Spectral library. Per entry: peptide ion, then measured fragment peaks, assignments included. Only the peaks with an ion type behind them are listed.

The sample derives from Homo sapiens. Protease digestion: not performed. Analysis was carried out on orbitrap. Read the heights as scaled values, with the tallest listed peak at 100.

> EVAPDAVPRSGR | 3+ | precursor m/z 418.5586
102.06 1 a1
175.12 2 y1
185.09 1 internal PD-CO
201.12 11 a2
211.11 2 b2-H2O
213.09 2 internal PD
229.12 2 b2
278.15 1 y5-NH3 2+
284.12 4 internal APD
336.20 1 y6 2+
420.72 1 y8-NH3 2+
555.30 6 y5-NH3
572.33 7 y5
742.44 35 y7
840.43 2 y8-NH3
857.46 34 y8
954.51 100 y9
1025.55 39 y10
Estimated confidence: 99%

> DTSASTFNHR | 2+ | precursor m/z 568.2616
110.07 4 imm H
112.09 4 imm R-NH3
175.12 24 y1
189.09 35 a2
199.07 18 b2-H2O
217.08 20 b2
286.10 36 b3-H2O
304.11 4 b3
312.18 9 y2
357.14 11 b4-H2O
416.71 6 y7 2+
426.22 12 y3
573.29 22 y4
674.34 34 y5
743.35 6 y6-H2O
761.37 100 y6
832.41 42 y7
901.42 14 y8-H2O
902.41 5 y8-NH3
919.44 74 y8
1020.49 9 y9
Estimated confidence: 99%

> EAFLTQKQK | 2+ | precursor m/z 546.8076
84.05 8 imm E-H2O
84.08 12 imm K-NH3
86.10 41 imm L/I
101.07 5 imm Q
102.06 9 a1
120.08 72 imm F
129.10 26 y1-H2O
130.09 9 y1-NH3
147.11 17 y1
173.09 31 a2
183.08 13 b2-H2O
201.09 40 b2
215.14 4 internal LT
219.11 4 internal AF
230.11 9 internal TQ
233.17 14 internal FL-CO
257.16 12 y2-H2O
258.14 8 y2-NH3
261.16 7 internal FL
275.17 11 y2
330.15 12 b3-H2O
348.16 21 b3
358.21 6 internal TQK
403.27 18 y3
486.27 11 internal TQKQ
513.32 5 y4-H2O
514.30 10 y4-NH3
531.33 16 y4
544.28 6 b5-H2O
615.35 12 y5-NH3
632.37 100 y5
727.45 7 y6-H2O
728.42 6 y6-NH3
745.46 65 y6
874.52 8 y7-H2O
892.53 85 y7
946.50 4 b8
1092.60 77 precursor
Estimated confidence: 99%